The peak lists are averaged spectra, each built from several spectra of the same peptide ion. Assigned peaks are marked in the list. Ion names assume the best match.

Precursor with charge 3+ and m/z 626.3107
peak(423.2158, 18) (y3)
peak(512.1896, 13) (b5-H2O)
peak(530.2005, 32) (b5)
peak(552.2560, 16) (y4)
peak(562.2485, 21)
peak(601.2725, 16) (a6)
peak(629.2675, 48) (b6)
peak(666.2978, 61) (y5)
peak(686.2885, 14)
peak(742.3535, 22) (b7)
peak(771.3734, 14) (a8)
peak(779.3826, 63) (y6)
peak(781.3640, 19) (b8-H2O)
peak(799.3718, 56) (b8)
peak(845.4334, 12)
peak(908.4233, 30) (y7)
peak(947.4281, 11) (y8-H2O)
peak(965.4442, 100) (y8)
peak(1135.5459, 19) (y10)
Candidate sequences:
#1 N[Deamidated]GVEEVLGLGELNEFEK (0.99)
Modified residues: deamidation on N1; Chemical formula: C82H129N19O31; Calculated monoisotopic mass: 1875.9102 Da; Explained intensity: 92%; Bond coverage: 10 of 16; Order not shown by the fragments: N1-E5, F15-K17

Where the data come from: The biological material was derived from Zea mays. Fragmentation | CID.